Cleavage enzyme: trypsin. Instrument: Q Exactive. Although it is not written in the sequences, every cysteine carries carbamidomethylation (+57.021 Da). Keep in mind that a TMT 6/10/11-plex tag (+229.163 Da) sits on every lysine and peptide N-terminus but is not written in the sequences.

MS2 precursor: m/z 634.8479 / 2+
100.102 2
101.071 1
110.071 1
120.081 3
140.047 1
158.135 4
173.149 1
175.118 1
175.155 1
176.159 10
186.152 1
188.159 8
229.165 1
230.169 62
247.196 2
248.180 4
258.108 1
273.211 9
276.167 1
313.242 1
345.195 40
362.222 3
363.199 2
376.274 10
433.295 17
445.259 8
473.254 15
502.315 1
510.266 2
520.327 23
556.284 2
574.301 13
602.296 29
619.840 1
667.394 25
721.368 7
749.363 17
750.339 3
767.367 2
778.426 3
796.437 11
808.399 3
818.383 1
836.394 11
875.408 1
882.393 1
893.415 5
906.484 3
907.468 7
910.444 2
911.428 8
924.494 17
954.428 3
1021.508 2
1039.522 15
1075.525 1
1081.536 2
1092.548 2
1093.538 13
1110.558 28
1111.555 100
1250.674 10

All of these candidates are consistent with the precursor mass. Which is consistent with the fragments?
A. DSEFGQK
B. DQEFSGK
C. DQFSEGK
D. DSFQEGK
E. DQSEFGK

(B)

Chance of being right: 99%
Annotated peaks:
| m/z | ion |
|---|---|
| 230.169 | whole tag |
| 345.195 | b(1)+ |
| 602.296 | b(3)+ |
| 667.394 | y(4)+ |
| 520.327 | y(3)+ |
| 924.494 | y(6)+ |
| 749.363 | b(4)+ |
| 433.295 | y(2)+ |
| 473.254 | b(2)+ |
| 574.301 | a(3)+ |
| 796.437 | y(5)+ |
| 836.394 | b(5)+ |
| 376.274 | y(1)+ |
| 445.259 | a(2)+ |
| 907.468 | y(6)-NH3+ |
| 721.368 | a(4)+ |
| 893.415 | b(6)+ |
| 808.399 | a(5)+ |
| 120.081 | immonium F |
| 906.484 | y(6)-H2O+ |
| 778.426 | y(5)-H2O+ |
| 818.383 | b(5)-H2O+ |
| 258.108 | int. QE |
| 101.071 | immonium Q |
| 502.315 | y(3)-H2O+ |
| 875.408 | b(6)-H2O+ |